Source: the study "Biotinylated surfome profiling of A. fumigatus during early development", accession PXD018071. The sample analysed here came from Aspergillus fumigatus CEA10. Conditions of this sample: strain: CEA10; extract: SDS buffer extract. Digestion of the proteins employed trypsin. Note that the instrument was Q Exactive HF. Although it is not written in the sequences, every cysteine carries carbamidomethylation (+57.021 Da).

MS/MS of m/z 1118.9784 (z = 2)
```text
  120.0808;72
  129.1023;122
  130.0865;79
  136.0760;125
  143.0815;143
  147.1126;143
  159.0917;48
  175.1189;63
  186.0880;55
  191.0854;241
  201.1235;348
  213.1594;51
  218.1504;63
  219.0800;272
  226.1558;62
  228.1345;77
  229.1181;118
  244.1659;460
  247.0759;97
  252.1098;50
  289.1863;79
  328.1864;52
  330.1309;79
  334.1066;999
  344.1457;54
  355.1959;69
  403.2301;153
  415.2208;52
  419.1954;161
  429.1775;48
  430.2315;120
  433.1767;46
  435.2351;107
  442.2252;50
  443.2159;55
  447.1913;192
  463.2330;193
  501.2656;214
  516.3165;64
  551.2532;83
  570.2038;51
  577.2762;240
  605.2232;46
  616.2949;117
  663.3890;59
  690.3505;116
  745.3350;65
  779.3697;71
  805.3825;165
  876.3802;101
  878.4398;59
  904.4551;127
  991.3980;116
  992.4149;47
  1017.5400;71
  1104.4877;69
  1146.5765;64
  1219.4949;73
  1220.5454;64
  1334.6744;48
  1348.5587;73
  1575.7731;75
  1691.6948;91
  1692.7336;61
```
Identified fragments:
- y1 +K, 147.1126
- y2 +P, 244.1659
- y4 +GE, 430.2315
- y5 +A, 501.2656
- y6 +D, 616.2949
- y7 +E, 745.3350
- y8 +M, 876.3802
- y9 +D, 991.3980
- y10 +I, 1104.4877
- y12 +ED, 1348.5587
- y15 +DDL, 1691.6948
- b2 +SM, 219.0800
- b3 +D, 334.1066
- b4 +I, 447.1913
- y1-18, 129.1023
- y1-17, 130.0865
- y2-18, 226.1558
- y3-18, 355.1959
- b4-18, 429.1775
- a2, 191.0854
- a4, 419.1954
- int DI-28, 201.1235
- int IV, 213.1594
- int DI, 229.1181
- int MD, 247.0759
- int DIV, 328.1864
- int VDD, 330.1309
- int DDL, 344.1457
- int DIVD, 443.2159
Top hit: SMDIVDDLEDIDMEDAGEPK
Certainty: very high, 99%
Chemical formula: C91H145N21O40S2
Theoretical neutral mass: 2235.9399 Da
Explained intensity: 61%
Backbone bonds with an ion: 14 of 19
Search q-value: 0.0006
Source protein: Uncharacterized protein (KXV57_005628, A0A8H4IH11)
Taxon: Aspergillus fumigatus
Measured neutral mass: 2235.942 Da